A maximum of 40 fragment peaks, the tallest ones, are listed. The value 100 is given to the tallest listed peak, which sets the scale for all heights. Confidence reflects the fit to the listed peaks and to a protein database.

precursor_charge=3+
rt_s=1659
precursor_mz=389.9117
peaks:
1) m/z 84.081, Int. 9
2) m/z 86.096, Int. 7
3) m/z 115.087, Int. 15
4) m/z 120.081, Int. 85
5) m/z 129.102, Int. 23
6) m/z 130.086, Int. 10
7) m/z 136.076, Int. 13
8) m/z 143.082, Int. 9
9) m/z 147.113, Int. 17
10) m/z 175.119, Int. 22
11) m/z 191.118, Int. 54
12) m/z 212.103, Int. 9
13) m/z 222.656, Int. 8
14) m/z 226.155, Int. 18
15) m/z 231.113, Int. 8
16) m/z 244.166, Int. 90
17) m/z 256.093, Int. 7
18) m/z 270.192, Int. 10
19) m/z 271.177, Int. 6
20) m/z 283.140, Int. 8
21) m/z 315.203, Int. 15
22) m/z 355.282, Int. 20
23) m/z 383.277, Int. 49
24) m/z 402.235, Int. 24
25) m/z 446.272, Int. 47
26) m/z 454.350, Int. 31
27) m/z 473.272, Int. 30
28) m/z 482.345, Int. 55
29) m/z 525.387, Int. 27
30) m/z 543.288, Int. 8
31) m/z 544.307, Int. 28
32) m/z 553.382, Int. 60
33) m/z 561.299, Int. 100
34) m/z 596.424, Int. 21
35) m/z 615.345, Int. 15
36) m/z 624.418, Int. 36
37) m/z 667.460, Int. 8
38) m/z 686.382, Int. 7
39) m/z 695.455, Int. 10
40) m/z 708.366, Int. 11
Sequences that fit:
1. RLIVAAAASAPK, secure, 99%
Mods: none | Molecular formula: C52H94N16O14 | Precursor mass error: -0.2 ppm | Matched intensity: 62% | From protein: Chlorophyll a-b binding protein, chloroplastic (KIW84_015744, A0A9D5BRN9) | Location: 45-56 | Organism: Pisum sativum | Neutral mass: 1166.713 Da | Order not shown by the fragments: R1-L2
Matched peaks: y1 (147.11), y2 (244.17), y3 (315.20), y4 (402.24), y5 (473.27), y6 (544.31), y7 (615.35), y8 (686.38), b2 (270.19), b3 (383.28), b4 (482.35), b5 (553.38), b6 (624.42), b7 (695.46), y1-H2O (129.10), y1-NH3 (130.09), y2-H2O (226.16), a3 (355.28), a4 (454.35), a5 (525.39), a6 (596.42), a7 (667.46), internal-AA-CO (115.09), internal-AA (143.08), imm(K-NH3) (84.08), imm(L/I) (86.10)

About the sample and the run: Sampled organism(s): Lathyrus oleraceus. Sample details: material: chloroplast membrane fraction; extract: sucrose gradient membrane fraction, in-gel tryptic digest. Enzyme: trypsin. Measured on Orbitrap Eclipse.